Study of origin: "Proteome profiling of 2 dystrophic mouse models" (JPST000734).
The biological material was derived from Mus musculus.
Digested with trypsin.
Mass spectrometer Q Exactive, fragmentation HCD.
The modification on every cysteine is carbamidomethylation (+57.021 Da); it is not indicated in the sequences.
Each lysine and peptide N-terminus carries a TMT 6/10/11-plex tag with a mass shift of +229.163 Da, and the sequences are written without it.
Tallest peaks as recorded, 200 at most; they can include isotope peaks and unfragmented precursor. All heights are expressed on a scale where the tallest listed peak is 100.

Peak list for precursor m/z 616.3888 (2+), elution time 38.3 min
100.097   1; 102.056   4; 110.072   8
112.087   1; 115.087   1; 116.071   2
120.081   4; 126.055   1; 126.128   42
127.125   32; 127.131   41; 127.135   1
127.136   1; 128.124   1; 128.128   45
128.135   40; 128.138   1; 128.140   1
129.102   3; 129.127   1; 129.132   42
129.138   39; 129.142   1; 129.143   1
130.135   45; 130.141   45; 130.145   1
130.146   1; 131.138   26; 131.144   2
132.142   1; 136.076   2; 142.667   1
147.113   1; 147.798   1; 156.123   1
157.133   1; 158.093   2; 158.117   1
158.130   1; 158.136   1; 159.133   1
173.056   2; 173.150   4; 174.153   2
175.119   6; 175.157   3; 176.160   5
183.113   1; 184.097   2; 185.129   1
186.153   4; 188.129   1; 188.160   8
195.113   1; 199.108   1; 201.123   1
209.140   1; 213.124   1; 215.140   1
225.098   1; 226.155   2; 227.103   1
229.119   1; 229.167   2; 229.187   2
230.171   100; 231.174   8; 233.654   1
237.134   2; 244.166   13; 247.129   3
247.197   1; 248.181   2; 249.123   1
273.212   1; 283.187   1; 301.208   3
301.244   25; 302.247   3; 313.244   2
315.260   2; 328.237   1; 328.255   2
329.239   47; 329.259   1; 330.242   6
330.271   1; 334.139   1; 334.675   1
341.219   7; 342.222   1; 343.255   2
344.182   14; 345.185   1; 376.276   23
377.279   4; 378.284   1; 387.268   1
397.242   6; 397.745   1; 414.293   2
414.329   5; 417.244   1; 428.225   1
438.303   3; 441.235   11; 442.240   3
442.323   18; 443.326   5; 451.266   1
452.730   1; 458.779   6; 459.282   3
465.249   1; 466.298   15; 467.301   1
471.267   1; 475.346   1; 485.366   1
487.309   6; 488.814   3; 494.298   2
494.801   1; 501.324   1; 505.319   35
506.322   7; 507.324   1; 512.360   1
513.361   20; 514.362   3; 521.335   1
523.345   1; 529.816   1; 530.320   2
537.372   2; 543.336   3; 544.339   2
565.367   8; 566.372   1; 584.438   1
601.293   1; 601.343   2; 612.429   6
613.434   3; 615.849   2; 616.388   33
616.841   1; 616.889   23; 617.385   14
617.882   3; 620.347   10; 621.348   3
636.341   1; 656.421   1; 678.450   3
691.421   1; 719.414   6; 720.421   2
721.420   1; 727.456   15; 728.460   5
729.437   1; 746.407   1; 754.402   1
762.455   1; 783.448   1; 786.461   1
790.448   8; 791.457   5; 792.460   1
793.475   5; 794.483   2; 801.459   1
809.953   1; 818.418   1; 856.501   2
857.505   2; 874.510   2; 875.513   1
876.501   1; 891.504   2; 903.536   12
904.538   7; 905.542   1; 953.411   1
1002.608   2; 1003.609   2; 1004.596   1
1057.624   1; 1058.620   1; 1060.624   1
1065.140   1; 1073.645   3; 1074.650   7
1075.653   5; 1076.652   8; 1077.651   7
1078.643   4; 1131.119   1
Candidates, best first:
  VIAVN[Deamidated]EK, probability 99%
Theoretical neutral mass: 1230.7589 Da | Cleavages seen: 6 of 6 | Observed mass: 1230.763 Da
Fragment ions: 230.171: cleaved tag, 329.239: b1, 130.141: tag reporter, 128.128: tag reporter, 130.135: tag reporter, 129.132: tag reporter, 126.128: tag reporter, 127.131: tag reporter, 128.135: tag reporter, 129.138: tag reporter, 505.319: y2, 616.388: parent++, 127.125: tag reporter, 131.138: tag reporter, 301.244: a1, 376.276: y1, 616.889: parent++ M+1, 513.361: b3, 442.323: b2, 727.456: b5, 617.385: parent++ M+2, 903.536: y6, 620.347: y3, 790.448: y5, 231.174: cleaved tag M+1, 506.322: y2 M+1, 904.538: y6 M+1, 612.429: b4, 330.242: b1 M+1, 487.309: y2-H2O, 719.414: y4, 443.326: b2 M+1, 414.329: a2, 728.460: b5 M+1, 791.457: y5 M+1, 102.056: immonium E, 377.279: y1 M+1, 621.348: y3 M+1, 302.247: a1 M+1, 514.362: b3 M+1, 617.882: parent++ M+3, 613.434: b4 M+1, 856.501: b6, 720.421: y4 M+1, 857.505: b6 M+1, 131.144: tag reporter, 129.127: tag reporter, 905.542: y6 M+2, 185.129: int IA, 128.124: tag reporter, 132.142: tag reporter M+1, 157.133: int IA-CO, 130.145: tag reporter, 485.366: a3, 128.140: tag reporter, 127.135: tag reporter, 378.284: y1 M+2, 584.438: a4, 792.460: y5 M+2, 130.146: tag reporter, 721.420: y4 M+2, 129.143: tag reporter, 128.138: tag reporter, 507.324: y2 M+2, 129.142: tag reporter, 127.136: tag reporter